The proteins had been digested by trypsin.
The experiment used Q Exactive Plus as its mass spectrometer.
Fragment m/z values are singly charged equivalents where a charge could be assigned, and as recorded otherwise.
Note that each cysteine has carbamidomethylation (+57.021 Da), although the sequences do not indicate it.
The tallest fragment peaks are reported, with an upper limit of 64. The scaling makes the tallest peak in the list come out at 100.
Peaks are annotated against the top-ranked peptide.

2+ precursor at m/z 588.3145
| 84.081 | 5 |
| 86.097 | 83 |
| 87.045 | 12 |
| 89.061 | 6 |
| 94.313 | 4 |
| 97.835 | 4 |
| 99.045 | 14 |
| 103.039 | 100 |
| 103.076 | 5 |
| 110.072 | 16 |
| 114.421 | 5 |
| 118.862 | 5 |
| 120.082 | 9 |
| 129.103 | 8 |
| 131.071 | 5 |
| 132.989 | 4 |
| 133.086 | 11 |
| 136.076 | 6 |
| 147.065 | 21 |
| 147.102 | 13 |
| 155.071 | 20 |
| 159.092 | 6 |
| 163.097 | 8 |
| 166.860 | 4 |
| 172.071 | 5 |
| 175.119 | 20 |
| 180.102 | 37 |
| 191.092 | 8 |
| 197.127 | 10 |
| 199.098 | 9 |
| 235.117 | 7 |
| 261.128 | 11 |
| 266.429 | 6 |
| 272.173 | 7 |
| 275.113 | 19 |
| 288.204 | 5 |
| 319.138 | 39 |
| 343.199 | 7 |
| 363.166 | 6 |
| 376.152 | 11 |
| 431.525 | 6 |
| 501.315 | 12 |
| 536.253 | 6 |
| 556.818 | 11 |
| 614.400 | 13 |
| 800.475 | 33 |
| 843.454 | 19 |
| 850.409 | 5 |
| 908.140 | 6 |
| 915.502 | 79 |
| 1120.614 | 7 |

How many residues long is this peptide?
9 residues long.

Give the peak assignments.
86.097 → imm(L/I)
159.092 → imm(W)
175.119 → y1
197.127 → b2-CH4SO
261.128 → b2
288.204 → y2
376.152 → b3
501.315 → y4
614.400 → y5
800.475 → y6
915.502 → y7

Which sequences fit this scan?
LM(+15.99)DWINVIR
Reliability: firm

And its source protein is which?
Xaa-Pro aminopeptidase (pepP, A0A069Q0X9), residues 141 to 149; number of other genes with the same peptide: 2.

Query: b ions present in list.
b2 and b3.